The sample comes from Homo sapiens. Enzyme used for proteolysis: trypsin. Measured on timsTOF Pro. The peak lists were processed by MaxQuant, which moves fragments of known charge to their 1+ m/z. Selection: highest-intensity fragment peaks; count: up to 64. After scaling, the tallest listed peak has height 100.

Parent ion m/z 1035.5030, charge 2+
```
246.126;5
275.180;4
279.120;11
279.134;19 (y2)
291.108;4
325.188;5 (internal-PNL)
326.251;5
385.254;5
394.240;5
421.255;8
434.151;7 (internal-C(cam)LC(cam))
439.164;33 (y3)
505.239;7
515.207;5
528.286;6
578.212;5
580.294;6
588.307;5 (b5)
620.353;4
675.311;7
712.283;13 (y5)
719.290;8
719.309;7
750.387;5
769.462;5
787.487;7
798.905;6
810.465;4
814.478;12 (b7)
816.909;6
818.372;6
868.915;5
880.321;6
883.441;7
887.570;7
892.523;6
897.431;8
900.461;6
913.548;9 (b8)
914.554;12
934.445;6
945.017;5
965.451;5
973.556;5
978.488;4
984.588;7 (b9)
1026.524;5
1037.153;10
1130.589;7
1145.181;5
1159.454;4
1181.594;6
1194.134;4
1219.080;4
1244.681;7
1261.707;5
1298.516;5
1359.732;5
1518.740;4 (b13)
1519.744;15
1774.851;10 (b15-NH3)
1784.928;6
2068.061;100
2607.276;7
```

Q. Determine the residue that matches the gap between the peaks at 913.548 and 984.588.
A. It works out to 71.040, which fits alanine (A) (residue mass 71.037).

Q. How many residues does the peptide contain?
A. Its length is 17 residues.

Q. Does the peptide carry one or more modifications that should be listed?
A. The answer is yes: carbamidomethylation on C10, carbamidomethylation on C13 and carbamidomethylation on C15.

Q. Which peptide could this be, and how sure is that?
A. KTFPNLLVAC(cam)DVC(cam)LC(cam)PY 0.90

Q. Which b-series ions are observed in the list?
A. b5, b7, b8, b9 and b13.